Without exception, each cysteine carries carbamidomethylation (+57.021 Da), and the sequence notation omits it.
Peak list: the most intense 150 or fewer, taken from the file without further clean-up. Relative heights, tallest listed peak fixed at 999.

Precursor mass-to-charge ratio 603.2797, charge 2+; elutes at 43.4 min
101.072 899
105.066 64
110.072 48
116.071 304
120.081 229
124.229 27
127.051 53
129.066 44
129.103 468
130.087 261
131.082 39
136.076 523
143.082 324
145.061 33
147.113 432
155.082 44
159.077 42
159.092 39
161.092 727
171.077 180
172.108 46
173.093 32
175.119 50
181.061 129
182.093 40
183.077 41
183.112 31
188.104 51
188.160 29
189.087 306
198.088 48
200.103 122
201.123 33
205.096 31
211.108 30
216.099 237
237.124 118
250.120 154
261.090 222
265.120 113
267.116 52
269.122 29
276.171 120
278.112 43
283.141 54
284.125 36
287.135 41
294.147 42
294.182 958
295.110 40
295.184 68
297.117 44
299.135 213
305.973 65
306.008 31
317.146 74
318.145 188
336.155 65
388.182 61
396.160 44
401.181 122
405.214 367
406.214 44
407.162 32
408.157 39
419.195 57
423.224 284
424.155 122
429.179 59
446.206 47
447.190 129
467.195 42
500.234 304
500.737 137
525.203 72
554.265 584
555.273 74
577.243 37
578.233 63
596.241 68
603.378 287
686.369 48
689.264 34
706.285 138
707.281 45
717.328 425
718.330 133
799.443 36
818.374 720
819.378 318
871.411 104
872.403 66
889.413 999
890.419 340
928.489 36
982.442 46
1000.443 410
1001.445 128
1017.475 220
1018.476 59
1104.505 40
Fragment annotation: 889.413 y7, 294.182 y2, 101.072 Q immonium, 161.092 a2, 818.374 y6, 554.265 y4, 136.076 Y immonium, 129.103 y1-H2O, 147.113 y1, 717.328 y5, 1000.443 y8-NH3, 405.214 y3-H2O, 890.419 y7+i, 819.378 y6+i, 189.087 b2, 500.234 y8-H2O^2, 423.224 y3, 130.087 y1-NH3, 216.099 internal-SQ, 120.081 F immonium, 261.090 internal-ME, 1017.475 y8, 299.135 b3-H2O, 318.145 internal-ATY-H2O, 171.077 b2-H2O, 500.737 y8-H2O^2+i, 718.330 y5+i, 1001.445 y8-NH3+i, 401.181 y6-NH3^2, 424.155 internal-YME, 200.103 internal-QA, 276.171 y2-H2O, 237.124 internal-TY-CO, 265.120 internal-TY, 871.411 y7-H2O, 555.273 y4+i, 317.146 b3, 525.203 internal-TYME, 295.184 y2+i, 336.155 internal-ATY, 388.182 b4, 1018.476 y8+i, 267.116 internal-YM-CO, 188.104 internal-SQ-CO, 198.088 internal-SQ-H2O, 172.108 internal-QA-CO, 155.082 internal-AT-H2O, 396.160 internal-TYM, 406.214 y3-H2O+i, 467.195 internal-ATYM, 287.135 internal-SQA, 295.110 internal-YM, 1104.505 y9, 408.157 internal-MEF, 173.093 internal-AT
Candidate peptides:
#1 TSQATYMEFK: high
Modified residues: none
Elemental formula: C53H80N12O18S
Precursor mass error: +1.2 ppm
Explained intensity: 81%
Cleavages seen: 9 of 9
Protein: DegV family protein (CD630_13170, Q18BH9)

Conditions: The sample was sourced from Clostridioides difficile 630. Experimental condition: strain: 630; material: spores; extract: total spore proteins, urea 8 M. The proteins underwent trypsin digestion. The instrument was Q Exactive HF, and the fragmentation method was HCD.